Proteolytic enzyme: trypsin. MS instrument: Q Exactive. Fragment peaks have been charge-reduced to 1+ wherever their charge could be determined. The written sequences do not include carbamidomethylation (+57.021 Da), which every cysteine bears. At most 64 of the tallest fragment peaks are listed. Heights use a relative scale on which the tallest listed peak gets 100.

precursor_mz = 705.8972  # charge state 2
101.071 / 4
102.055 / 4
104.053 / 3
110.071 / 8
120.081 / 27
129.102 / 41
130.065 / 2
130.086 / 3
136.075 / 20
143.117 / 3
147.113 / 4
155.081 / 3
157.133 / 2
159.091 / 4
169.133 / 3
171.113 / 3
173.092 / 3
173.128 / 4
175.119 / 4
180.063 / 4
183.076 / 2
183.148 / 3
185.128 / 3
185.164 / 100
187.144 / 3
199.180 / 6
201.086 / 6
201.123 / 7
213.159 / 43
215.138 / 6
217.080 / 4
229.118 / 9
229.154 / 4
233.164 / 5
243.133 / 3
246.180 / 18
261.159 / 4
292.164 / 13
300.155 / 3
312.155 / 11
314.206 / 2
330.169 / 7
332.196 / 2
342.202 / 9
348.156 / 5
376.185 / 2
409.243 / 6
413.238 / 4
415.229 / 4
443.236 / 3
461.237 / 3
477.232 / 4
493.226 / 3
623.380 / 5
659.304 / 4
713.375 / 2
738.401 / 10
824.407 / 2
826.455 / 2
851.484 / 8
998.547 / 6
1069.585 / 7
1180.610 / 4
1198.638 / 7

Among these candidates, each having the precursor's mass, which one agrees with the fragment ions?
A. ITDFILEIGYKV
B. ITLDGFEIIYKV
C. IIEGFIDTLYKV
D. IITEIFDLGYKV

Choice C (IIEGFIDTLYKV). Looking at matched b and y ions, we get 5 for A, 3 for B, 7 for C and 2 for D.

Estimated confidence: 0.98
Ion assignments:
ion	m/z
immonium E	102.055
immonium F	120.081
immonium Y	136.075
a2	199.180
y2-NH3	229.154
y2	246.180
int. IEG	300.155
int. FID	376.185
y3	409.243
b4	413.238
int. FIDT	477.232
int. DTLY	493.226
y5	623.380
y6	738.401
y7	851.484
y8	998.547